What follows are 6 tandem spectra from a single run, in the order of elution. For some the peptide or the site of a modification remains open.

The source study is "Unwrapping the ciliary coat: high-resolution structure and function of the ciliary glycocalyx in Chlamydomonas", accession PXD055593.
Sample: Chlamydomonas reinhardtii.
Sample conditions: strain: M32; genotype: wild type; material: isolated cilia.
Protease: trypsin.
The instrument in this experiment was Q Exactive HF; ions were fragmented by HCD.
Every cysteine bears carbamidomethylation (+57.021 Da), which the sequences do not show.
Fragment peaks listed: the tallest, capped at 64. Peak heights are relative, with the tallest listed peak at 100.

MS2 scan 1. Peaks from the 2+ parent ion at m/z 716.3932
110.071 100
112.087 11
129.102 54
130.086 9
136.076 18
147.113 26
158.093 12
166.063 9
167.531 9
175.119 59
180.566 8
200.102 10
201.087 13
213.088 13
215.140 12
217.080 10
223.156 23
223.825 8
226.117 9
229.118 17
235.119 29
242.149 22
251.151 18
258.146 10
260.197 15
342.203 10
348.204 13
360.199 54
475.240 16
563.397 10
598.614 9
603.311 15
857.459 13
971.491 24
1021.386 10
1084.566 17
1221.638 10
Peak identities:
175.12  y1
360.20  y4
857.46  y9
971.49  y10
1084.57  y11
1221.64  y12
348.20  b3
158.09  y1-NH3
213.09  internal PN[Deamidated]
215.14  internal TL
223.16  internal HL-CO
235.12  internal PH
251.15  internal HL
110.07  H immonium
112.09  R-NH3 immonium
Proposed sequence: LPHLNTLAPN[Deamidated]GGAR
Reliability: high, 90%
Molecular formula: C62H102N20O19
Calculated mass: 1430.7630 Da
Mass error: +6.2 ppm
Bonds covered: 6 of 13
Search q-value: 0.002

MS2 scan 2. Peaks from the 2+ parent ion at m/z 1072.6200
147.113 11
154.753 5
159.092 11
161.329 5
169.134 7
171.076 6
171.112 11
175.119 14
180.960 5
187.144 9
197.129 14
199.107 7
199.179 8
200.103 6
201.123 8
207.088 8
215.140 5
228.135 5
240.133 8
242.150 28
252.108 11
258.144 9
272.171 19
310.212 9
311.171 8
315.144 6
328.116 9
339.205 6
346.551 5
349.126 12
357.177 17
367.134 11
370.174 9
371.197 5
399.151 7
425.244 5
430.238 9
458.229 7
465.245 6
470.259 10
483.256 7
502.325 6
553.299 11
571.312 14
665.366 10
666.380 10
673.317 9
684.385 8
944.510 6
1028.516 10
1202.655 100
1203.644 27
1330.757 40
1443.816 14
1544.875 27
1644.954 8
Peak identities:
175.12  y1
272.17  y2
430.24  y4
553.30  y11 2+
1202.66  y12
1330.76  y13
1443.82  y14
171.11  b2
242.15  b3
1544.88  b16
483.26  b6-H2O
187.14  internal TI-CO
197.13  internal TI-H2O
199.11  internal PT
200.10  internal GAA
201.12  internal TV
215.14  internal TI
240.13  internal VSA-H2O
258.14  internal VSA
Proposed sequence: IGAASTVTIKPTFVSAVATGPR
Reliability: high, 90%
Molecular formula: C96H162N26O29
Calculated mass: 2143.2001 Da
Mass error: +11.8 ppm
Bonds covered: 10 of 21
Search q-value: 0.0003

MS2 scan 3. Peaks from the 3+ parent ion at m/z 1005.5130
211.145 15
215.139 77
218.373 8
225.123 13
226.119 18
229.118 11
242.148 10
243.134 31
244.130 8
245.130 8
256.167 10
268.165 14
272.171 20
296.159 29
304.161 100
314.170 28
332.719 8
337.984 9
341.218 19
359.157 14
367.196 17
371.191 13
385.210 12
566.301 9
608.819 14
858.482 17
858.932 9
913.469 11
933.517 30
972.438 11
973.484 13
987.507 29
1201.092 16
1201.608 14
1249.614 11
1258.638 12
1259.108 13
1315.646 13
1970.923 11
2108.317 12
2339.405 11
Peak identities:
304.16  y2
858.48  y7
608.82  y10 2+
858.93  y15 2+
1201.09  y22 2+
1258.64  y23 2+
243.13  b2
314.17  b3
385.21  b4
1249.61  y23-H2O 2+
225.12  b2-H2O
296.16  b3-H2O
367.20  b4-H2O
215.14  a2
229.12  internal LD
244.13  internal DK
256.17  internal IAA
359.16  internal DKD
371.19  internal QLE
Proposed sequence: EIAALDATAAQLESNIADKDDALRVDER picked at isotope +1
Reliability: low, 40%
Other contenders: EIAALDATAAQ[Deamidated]LESNIADKDDALRVDER, low, 40%

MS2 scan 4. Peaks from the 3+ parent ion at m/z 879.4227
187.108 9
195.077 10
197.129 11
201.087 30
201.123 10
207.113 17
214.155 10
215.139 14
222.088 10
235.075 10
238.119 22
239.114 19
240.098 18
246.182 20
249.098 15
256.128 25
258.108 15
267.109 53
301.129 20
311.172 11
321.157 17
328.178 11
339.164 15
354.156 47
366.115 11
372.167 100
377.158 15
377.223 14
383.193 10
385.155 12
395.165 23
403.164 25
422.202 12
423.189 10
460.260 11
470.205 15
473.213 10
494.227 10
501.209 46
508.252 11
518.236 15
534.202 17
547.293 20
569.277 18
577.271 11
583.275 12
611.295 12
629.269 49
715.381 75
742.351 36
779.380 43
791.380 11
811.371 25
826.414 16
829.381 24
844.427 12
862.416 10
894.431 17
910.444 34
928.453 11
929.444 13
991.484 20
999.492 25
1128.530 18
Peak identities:
246.18  y2
377.22  y3
611.30  y5
779.38  y7
372.17  b3
501.21  b4
629.27  b5
742.35  b6
829.38  b7
928.45  b8
999.49  b9
1128.53  b10
791.38  b15 2+
929.44  b17 2+
460.26  y4-CH4SO
547.29  y5-CH4SO
715.38  y7-CH4SO
844.43  y8-CH4SO
354.16  b3-H2O
811.37  b7-H2O
910.44  b8-H2O
207.11  a2
473.21  a4
187.11  internal SV
197.13  internal IT-H2O
201.09  internal AE
201.12  internal LS
215.14  internal IT
235.08  internal SM[Oxidation]
238.12  internal PAS-H2O
239.11  internal HE-CO
240.10  internal N[Ammonia-loss]AA
249.10  internal HE-H2O
256.13  internal PAS
258.11  internal EQ
267.11  internal HE
301.13  internal YH
366.12  internal SM[Oxidation]M
377.16  internal HEQ-H2O
383.19  internal ITN[Ammonia-loss]A
395.17  internal HEQ
403.16  internal PASM[Oxidation]
508.25  internal HEQL
534.20  internal PASM[Oxidation]M
Proposed sequence: AYHEQLSVAEITN[Ammonia-loss]AAFEPASM[Oxidation]MVK
Reliability: low, 60%
Other contenders: AYHEQLSVAEITN[Ammonia-loss]AAFEPASMM[Oxidation]VK, very low, 5%

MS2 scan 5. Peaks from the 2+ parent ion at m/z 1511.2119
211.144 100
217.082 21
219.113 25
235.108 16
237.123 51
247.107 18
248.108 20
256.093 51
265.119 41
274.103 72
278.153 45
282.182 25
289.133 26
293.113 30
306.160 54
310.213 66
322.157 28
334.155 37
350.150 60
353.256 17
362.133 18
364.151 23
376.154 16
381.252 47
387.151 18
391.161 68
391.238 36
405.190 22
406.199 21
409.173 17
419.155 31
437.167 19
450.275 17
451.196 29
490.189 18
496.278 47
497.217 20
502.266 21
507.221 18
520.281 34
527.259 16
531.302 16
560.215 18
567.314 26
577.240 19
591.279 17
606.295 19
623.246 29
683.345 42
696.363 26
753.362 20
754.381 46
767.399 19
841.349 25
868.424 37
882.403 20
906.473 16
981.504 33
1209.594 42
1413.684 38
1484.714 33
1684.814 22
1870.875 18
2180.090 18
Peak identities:
278.15  y2
391.24  y3
520.28  y4
683.35  y5
754.38  y6
868.42  y7
981.50  y8
1209.59  y11
1413.68  y13
1484.71  y14
1684.81  y16
1870.88  y18
2180.09  y21
274.10  b3
437.17  b4
623.25  b5
841.35  b7
502.27  y4-H2O
256.09  b3-H2O
419.16  b4-H2O
409.17  a4
282.18  internal API
310.21  internal PIV
364.15  internal AYE
381.25  internal APIV
387.15  internal ADAE
405.19  internal WFA
406.20  internal YEL
451.20  internal TYW
496.28  internal PIVAD
497.22  internal YWF
567.31  internal PIVADA
Proposed sequence: GDTYWFAPIVADAEAGFGGNLNAYELMK picked at isotope +1
Reliability: very high, 99%
Molecular formula: C139H198N32O42S
Calculated mass: 3019.4062 Da
Bonds covered: 16 of 27
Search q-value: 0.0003

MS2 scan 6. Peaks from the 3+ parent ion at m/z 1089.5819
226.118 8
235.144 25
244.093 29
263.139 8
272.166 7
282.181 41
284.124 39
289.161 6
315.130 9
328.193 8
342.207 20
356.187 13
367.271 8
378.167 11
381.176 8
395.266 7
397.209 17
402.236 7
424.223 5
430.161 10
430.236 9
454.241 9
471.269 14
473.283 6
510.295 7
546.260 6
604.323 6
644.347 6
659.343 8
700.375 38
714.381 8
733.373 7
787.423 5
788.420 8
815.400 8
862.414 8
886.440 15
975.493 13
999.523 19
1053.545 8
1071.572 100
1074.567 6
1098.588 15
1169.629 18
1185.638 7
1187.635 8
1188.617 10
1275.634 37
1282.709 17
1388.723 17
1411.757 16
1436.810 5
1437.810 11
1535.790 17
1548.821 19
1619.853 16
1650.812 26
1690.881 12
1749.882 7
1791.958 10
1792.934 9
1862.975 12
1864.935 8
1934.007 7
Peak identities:
471.27  y4
700.38  y6
815.40  y7
886.44  y8
999.52  y9
1098.59  y10
1169.63  y11
1282.71  y12
1411.76  y13
1548.82  y14
1619.85  y15
1690.88  y16
1791.96  y17
1862.98  y18
1934.01  y19
263.14  b2
378.17  b3
546.26  b5
659.34  b6
454.24  y4-NH3
235.14  a2
282.18  internal PAL
284.12  internal DPA
395.27  internal PALI
397.21  internal DPAL
Proposed sequence: YVDPALISALTSTAATAAHELAVLADTQPQAR picked at isotope +1
Reliability: very high, 99%
Molecular formula: C143H233N39O48
Calculated mass: 3264.6990 Da
Bonds covered: 19 of 31
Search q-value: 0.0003